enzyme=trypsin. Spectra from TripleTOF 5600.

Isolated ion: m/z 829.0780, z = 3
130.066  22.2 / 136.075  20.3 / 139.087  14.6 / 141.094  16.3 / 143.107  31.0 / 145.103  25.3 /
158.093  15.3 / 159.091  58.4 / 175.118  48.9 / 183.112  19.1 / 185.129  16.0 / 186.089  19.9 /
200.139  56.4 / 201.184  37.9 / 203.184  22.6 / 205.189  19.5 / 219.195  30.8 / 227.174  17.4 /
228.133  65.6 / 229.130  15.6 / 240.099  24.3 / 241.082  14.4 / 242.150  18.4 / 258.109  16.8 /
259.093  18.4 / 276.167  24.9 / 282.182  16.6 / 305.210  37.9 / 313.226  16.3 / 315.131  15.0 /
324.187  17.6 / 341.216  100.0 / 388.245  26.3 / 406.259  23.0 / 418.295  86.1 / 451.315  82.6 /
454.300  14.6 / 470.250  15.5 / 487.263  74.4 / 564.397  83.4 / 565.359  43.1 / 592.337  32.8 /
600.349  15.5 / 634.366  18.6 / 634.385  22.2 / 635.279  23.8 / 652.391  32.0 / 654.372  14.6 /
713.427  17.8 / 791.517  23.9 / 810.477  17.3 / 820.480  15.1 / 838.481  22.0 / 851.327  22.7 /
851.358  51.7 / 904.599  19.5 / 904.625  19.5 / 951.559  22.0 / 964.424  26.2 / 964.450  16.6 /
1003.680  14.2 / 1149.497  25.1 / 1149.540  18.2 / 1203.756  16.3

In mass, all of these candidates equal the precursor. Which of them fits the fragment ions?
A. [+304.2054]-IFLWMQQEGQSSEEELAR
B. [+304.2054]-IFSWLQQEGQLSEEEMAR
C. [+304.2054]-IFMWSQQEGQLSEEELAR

The answer is B.

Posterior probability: 0.99
Fragment ions: y1-NH3 (158.093); imm(W) (159.091); y1 (175.118); y2-NH3 (229.130); intact tag (305.210); internal QEG (315.131); b1 (418.295); b2 (565.359); b3-H2O (634.385); y5 (635.279); b3 (652.391); a4 (810.477); b4-H2O (820.480); b4 (838.481); y7 (851.358); b5 (951.559); y8 (964.450); y10 (1149.540)